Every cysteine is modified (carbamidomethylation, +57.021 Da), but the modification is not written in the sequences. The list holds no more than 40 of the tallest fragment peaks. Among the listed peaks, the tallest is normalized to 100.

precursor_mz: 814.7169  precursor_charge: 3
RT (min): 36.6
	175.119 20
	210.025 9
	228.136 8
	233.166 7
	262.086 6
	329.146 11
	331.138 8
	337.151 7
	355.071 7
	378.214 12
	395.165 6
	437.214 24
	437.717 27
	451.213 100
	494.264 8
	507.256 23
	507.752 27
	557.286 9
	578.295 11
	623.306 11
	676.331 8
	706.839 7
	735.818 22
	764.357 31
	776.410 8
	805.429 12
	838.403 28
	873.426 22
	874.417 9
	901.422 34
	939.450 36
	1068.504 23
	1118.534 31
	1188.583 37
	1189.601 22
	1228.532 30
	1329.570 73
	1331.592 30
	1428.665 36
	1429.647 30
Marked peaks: 175.119 y1 | 623.306 y5 | 838.403 y7 | 939.450 y8 | 1068.504 y9 | 1228.532 y10 | 1329.570 y11 | 1428.665 y12 | 378.214 b3 | 507.256 b4 | 578.295 b5 | 764.357 b7 | 901.422 b8 | 451.213 b8++ | 507.752 b9++ | 557.286 b10++ | 873.426 a8 | 262.086 int(TC) | 395.165 int(AEGH) | 437.214 int(EGHI)
Possible identities:
1. [Formyl]-VLHEAEGHIVTCETNTGEVYR - highly likely, 85%
PTMs: formylation on the N-terminus; Theoretical neutral mass: 2441.1281 Da; Explained intensity: 65%; Cleavages seen: 13 of 20; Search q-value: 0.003; Taxon: Homo sapiens; Observed mass: 2441.129 Da

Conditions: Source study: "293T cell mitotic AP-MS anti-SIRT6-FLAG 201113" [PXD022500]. The sample was sourced from Homo sapiens. Experimental condition: strain: HEK293T; material: cells; treatment: paclitaxel (mitotic arrest); time: mitosis; medium: DMEM with 10% fetal bovine serum; extract: anti-FLAG immunoprecipitation, in-gel digest. Enzyme: trypsin. The spectra come from Q Exactive HF, and fragmentation was by HCD.